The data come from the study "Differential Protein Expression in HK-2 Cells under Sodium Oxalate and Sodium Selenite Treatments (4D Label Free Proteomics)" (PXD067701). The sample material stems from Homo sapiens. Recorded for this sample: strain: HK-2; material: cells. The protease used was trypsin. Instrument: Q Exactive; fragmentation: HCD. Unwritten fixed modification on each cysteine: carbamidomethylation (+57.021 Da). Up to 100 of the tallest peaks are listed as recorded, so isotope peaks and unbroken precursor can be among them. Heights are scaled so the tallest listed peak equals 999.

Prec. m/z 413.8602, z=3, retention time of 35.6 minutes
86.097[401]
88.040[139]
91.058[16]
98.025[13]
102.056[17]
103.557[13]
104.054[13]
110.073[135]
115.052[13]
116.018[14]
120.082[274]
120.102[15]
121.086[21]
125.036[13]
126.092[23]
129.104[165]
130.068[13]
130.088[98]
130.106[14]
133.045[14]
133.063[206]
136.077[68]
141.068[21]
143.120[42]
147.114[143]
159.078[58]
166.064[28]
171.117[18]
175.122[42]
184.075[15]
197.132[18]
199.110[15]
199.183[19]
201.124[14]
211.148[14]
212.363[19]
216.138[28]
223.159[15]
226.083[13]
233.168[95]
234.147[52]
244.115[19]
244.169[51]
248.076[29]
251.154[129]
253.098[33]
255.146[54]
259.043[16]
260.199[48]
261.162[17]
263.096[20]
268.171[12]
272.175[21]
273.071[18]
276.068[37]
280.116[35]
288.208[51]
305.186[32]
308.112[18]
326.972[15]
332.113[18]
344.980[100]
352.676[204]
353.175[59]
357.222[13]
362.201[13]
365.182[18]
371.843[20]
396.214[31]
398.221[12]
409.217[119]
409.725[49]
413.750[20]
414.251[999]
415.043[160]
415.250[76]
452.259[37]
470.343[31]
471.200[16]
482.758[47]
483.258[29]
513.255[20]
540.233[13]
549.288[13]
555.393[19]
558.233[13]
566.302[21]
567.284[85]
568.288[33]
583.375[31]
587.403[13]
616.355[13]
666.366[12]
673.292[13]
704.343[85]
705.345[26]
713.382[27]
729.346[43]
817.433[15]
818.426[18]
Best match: DCFLHDFASK, 99%
PTMs: only the fixed ones
Chemical formula: C55H78N14O17S
Theoretical neutral mass: 1238.5390 Da
Precursor mass error: +15.9 ppm
Explained intensity: 50%
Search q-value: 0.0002
Precursor neutral mass: 1238.559 Da
Termini: one end was not made by the enzyme
Stretches of unproven order: D1-C2
Peak identities: 86.097 -> immonium L/I; 120.082 -> immonium F; 352.676 -> y6++; 129.104 -> y1-H2O; 147.114 -> y1; 88.040 -> a1; 110.073 -> immonium H; 251.154 -> int LH; 409.217 -> y7++; 130.088 -> y1-NH3; 233.168 -> int FL-CO; 704.343 -> y6; 567.284 -> y5; 353.175 -> y6++ M+1; 159.078 -> int AS; 234.147 -> y2; 482.758 -> y8++; 276.068 -> b2; 452.259 -> y4; 280.116 -> int CF-CO; 253.098 -> int HD; 568.288 -> y5 M+1; 305.186 -> y3; 483.258 -> y8++ M+1; 248.076 -> a2; 216.138 -> y2-H2O; 705.345 -> y6 M+1; 141.068 -> int AS-H2O; 121.086 -> immonium F M+1; 513.255 -> int FLHD; 308.112 -> int CF; 261.162 -> int FL; 471.200 -> int HDFA; 223.159 -> int LH-CO; 817.433 -> y7; 133.045 -> immonium C(cam); 130.106 -> y1-H2O M+1; 398.221 -> int FLH